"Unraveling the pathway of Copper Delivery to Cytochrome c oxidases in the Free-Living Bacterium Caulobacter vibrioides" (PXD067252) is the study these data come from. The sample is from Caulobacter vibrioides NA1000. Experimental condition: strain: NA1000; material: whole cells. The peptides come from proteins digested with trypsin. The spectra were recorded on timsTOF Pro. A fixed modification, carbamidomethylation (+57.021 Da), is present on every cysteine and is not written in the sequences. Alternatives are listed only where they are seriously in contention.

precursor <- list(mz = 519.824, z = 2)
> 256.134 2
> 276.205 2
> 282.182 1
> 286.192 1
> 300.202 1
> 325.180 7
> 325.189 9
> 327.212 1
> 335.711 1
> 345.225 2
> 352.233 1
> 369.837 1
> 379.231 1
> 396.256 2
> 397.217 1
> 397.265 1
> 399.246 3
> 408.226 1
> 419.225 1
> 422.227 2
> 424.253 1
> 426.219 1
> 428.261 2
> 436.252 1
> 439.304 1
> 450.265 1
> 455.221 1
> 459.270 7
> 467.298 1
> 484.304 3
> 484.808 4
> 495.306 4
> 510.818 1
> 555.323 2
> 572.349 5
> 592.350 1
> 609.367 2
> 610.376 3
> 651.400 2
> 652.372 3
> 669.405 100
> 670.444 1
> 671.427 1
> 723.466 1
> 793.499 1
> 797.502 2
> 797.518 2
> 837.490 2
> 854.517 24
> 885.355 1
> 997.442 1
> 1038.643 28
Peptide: ALGKPLNVAR - 0.99
Modified residues: none
Molecular formula: C46H83N15O12
Theoretical neutral mass: 1037.6346 Da
Share of listed intensity explained: 79%
Bond coverage: 8 of 9
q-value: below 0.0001
Protein match: Cytosolic protein (CCNA_01219, A0A0H3C6T2)
Position in protein: 228-237
Taxon: Caulobacter vibrioides
Matched peaks:
282.182 → b6-17^2
325.189 → internal PLN
327.212 → y3-18
345.225 → y3
352.233 → b4-18
399.246 → y7^2
424.253 → b9-17^2
439.304 → a5
450.265 → b5-17
459.270 → y4
467.298 → b5
484.304 → y9^2
510.818 → precursor-18^2
555.323 → y5-17
572.349 → y5
652.372 → y6-17
669.405 → y6
793.499 → b8
797.502 → y7
837.490 → y8-17
854.517 → y8
1038.643 → precursor